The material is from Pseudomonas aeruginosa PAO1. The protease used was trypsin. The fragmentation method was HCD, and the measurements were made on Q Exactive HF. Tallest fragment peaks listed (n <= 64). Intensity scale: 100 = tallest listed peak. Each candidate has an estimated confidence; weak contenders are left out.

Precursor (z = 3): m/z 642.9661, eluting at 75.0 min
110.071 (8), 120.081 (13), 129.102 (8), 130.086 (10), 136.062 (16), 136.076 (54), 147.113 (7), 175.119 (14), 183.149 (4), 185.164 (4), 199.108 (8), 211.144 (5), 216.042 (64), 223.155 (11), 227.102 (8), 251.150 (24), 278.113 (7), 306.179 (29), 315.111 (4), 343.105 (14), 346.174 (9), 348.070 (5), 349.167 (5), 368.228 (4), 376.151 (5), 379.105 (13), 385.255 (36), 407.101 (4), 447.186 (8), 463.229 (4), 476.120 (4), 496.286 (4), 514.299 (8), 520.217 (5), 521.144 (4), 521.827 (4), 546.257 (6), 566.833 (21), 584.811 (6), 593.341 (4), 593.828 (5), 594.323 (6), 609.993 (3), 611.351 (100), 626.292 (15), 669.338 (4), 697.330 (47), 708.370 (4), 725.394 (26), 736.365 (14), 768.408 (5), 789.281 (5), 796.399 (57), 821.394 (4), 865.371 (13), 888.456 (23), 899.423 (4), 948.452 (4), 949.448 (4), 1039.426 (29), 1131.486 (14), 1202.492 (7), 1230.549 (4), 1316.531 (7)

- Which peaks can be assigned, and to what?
  175.12 y1 +R; 385.26 y3 +PL; 514.30 y4 +E; 611.35 y5 +P; 306.18 y5++; 725.39 y6 +N; 888.46 y7 +Y; 1131.49 y8 +Y[Phospho]; 1230.55 y9 +V; 251.15 b2 +HL; 463.23 b4 +PD; 626.29 b5 +Y; 697.33 b6 +A; 349.17 b6++; 796.40 b7 +V; 1039.43 b8 +Y[Phospho]; 520.22 b8++; 1202.49 b9 +Y; 1316.53 b10 +N; 368.23 y3-NH3; 496.29 y4-H2O; 593.34 y5-H2O; 594.32 y5-NH3; 708.37 y6-NH3; 223.16 a2; 669.34 a6; 768.41 a7; 183.15 int LP-CO; 199.11 int PE-CO; 211.14 int LP; 227.10 int PE; 278.11 int YN; 315.11 int VY[Phospho]-CO; 343.11 int VY[Phospho]; 376.15 int PDY; 379.11 int Y[Phospho]Y-CO; 407.10 int Y[Phospho]Y; 447.19 int PDYA; 521.14 int Y[Phospho]YN; 546.26 int PDYAV; 789.28 int PDYAVY[Phospho]; 110.07 immonium H; 136.08 immonium Y; 216.04 immonium Y(ph)

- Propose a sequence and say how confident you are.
  HLPDYAVY[Phospho]YNPEPLR [very high, 99%]